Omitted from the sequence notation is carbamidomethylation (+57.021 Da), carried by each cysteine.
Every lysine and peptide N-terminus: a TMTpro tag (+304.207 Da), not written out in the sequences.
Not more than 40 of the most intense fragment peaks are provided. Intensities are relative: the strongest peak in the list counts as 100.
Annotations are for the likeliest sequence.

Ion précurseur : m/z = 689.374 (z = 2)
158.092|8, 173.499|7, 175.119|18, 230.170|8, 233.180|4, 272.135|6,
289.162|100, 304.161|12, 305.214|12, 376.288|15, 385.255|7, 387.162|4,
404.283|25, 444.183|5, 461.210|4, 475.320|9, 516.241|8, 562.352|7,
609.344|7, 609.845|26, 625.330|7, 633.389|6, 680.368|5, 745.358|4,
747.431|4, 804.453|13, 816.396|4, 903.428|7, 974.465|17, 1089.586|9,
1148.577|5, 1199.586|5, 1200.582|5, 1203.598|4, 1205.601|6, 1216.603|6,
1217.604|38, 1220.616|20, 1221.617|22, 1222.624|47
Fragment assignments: 158.092: y1-NH3 | 175.119: y1 | 272.135: y3-NH3 | 289.162: y3 | 305.214: cleaved tag | 376.288: a1 | 387.162: y4-NH3 | 404.283: b1 | 444.183: y5-NH3 | 461.210: y5 | 475.320: b2 | 562.352: b3 | 633.389: b4 | 680.368: parent-H2O^2 | 745.358: y9 | 747.431: b6 | 804.453: b7 | 816.396: y10 | 903.428: y11 | 974.465: y12 | 1089.586: b10
Peptide: VASAGGGIGDGGR [high]
Modified residues: only the fixed ones
Share of listed intensity explained: 54%
Backbone bonds with an ion: 9 of 12
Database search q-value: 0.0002
Protein match: Dynamin-1-like protein (Dnm1l, O35303)
Location: 583-595
Species: Rattus norvegicus
Observed mass: 1376.733 Da
Stretches of unproven order: G9-D10

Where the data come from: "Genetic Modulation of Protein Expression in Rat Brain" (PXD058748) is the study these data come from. Species sampled: Rattus norvegicus. Sample details: material: whole brain. Proteolytic enzyme: trypsin. Spectra were acquired by HCD fragmentation; the instrument was Orbitrap Fusion.